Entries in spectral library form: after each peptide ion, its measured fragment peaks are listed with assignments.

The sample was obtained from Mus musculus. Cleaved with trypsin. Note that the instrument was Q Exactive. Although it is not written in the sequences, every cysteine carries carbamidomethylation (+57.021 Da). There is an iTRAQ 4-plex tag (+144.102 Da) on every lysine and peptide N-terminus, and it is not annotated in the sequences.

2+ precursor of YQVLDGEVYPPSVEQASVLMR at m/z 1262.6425
136.075 3 Imm-Y
138.055 6
145.108 16 intact tag
175.119 13 y1
204.086 3
228.134 4 int(QV)
280.177 7 a1
282.144 4 int(PPS)
291.213 10
308.173 27 b1
353.217 3
363.202 7
381.213 10 int(PPSV)
408.235 11 a2
419.242 7 y3
434.225 5
436.231 98 b2
482.256 3
507.305 25 a3
510.255 8 int(PPSVE)
518.310 3 y4
533.295 6
534.298 7
535.299 100 b3
605.344 8 y5
615.393 9
620.385 8 a4
638.314 6 int(PPSVEQ)
648.384 29 b4
676.380 8 y6
681.357 3
709.349 7
713.383 8
746.381 3 b5-NH3
762.412 4
763.411 50 b5
778.373 6
787.409 4 y7-NH3
796.382 4
798.468 5
804.439 21 y7
820.435 15 b6
821.428 4
826.465 8
867.454 5
877.442 6
895.450 5
921.480 9 a7
932.448 5 b7-NH3
933.486 7 y8
949.473 42 b7
1008.540 5
1032.552 4 y9
1048.540 9 b8
1101.570 3 y10-H2O
1119.580 7 y10
1216.640 14 y11
1295.672 6 y12-H2O
1296.669 12 y12-NH3
1313.687 83 y12
1476.752 23 y13
1575.823 8 y14
1761.879 9 y16
1876.899 5 y17
Match confidence: very high, 99%

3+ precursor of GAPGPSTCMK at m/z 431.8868
104.053 2 Imm-M
110.072 4
119.082 3
133.043 7 Imm-C(cam)
145.108 18 intact tag
155.082 3 int(PG)
158.093 4
163.118 3
167.082 3
175.119 15
188.150 3
202.130 6 b1
216.080 5
216.146 4
218.161 3
228.183 5
245.173 8 a2
246.194 3
262.151 3
273.168 39 b2
273.679 2
291.215 63 y1
297.162 2
301.201 3
302.189 9
321.156 5
329.231 4
337.726 10
342.226 3 a3
348.237 5
351.723 5
361.184 10
362.253 12
370.221 5 b3
388.268 2
392.263 3
399.248 3 a4
402.247 3
420.257 3
422.256 33 y2
425.239 4
427.242 100 b4
435.269 12
460.253 5
461.321 5
489.316 5
501.315 16
506.307 3
534.338 6
565.260 2 y3-NH3
574.297 9
582.287 15 y3
592.363 3
593.318 7 b6-H2O
616.342 6
619.391 3
647.422 4
674.445 3
683.335 6 y4
702.440 3
717.389 22
718.459 11
734.346 11
770.367 4 y5
Match confidence: very high, 99%

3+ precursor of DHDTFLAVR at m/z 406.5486
110.071 28 Imm-H
120.081 100 Imm-F
129.066 5
136.076 13
142.097 13
143.118 24 int(AV-CO)
144.106 6
145.108 78 intact tag
145.114 10
157.133 7 int(LA-CO)
158.092 25 y1-NH3
171.076 5
171.113 14 int(AV)
175.119 87 y1
185.104 92
185.128 13 int(LA)
188.151 6
199.101 42 b2++
220.622 24
221.129 12 int(TF-CO)
228.183 5
233.164 14 int(FL-CO)
249.122 5 int(TF)
253.093 7 int(HD)
256.615 55 b3++
257.160 27 y2-NH3
260.136 25 b1
261.159 12 int(FL)
264.183 35
274.187 21 y2
276.137 5
284.136 18
285.125 5
291.175 4
291.215 91
292.177 67
293.141 7
298.133 21 b4-H2O++
307.138 14 b4++
310.188 21
328.197 18 y3-NH3
332.196 7 int(FLA)
334.203 5
336.130 4
345.224 91 y3
357.669 8
362.251 6
369.200 13 a2
379.185 6 b2-H2O
397.195 38 b2
401.737 5
404.299 11
414.221 5
441.286 5 y4-NH3
458.308 74 y4
477.294 4
494.212 4 b3-H2O
512.222 44 b3
522.281 4
569.240 4
595.259 28 b4-H2O
605.376 28 y5
613.270 6 b4
706.422 6 y6
Match confidence: high, 90%